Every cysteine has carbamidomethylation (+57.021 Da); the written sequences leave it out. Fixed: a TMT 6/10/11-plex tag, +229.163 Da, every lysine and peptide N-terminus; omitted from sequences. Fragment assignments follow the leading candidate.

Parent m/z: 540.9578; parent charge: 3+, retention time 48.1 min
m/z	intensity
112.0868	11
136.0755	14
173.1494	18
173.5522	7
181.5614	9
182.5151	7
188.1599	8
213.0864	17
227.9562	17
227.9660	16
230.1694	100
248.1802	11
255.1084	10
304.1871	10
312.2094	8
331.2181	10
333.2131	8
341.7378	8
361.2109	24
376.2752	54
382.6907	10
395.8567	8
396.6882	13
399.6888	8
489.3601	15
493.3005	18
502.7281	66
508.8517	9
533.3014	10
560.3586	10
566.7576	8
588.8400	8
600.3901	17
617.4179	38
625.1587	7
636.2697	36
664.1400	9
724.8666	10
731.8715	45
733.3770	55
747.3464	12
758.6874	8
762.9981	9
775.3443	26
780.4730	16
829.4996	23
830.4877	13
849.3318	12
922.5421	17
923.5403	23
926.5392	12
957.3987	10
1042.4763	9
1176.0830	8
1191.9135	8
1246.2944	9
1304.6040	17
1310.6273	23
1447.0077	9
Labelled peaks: imm(R-17) (112.0868), cleaved tag (230.1694), a1 (333.2131), b1 (361.2109), y1 (376.2752), b4^2 (396.6882), y2 (489.3601), y6^2 (493.3005), b6^2 (502.7281), b7^2 (566.7576), y3-17 (600.3901), y3 (617.4179), b3 (636.2697), b4-17 (775.3443), y5 (829.4996)
Peptide: MCDRPDQLK
How sure: 0.99
Mods: only the fixed ones
Molecular formula: C62[13C]8H119N17[15N]2O20S2
Theoretical neutral mass: 1619.8529 Da
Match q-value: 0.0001
Protein: Isoform Indirect flight muscle of Myosin light chain alkali (Mlc1, P06742-2)
Location: 147-155
Taxon: Drosophila melanogaster
Residues the ladder does not order: C2-D3, P5-D6

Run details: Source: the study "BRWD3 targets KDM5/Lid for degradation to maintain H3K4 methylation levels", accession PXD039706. Organism: Drosophila melanogaster. Sample details: material: embryos; time: 18-24 h after egg laying; extract: anti-HA immunoprecipitation; mixed conditions: BRWD3-HA IP and Oregon-R control IP, 3 replicates each. Digestion: trypsin. Which instrument and fragmentation? Orbitrap Fusion and HCD.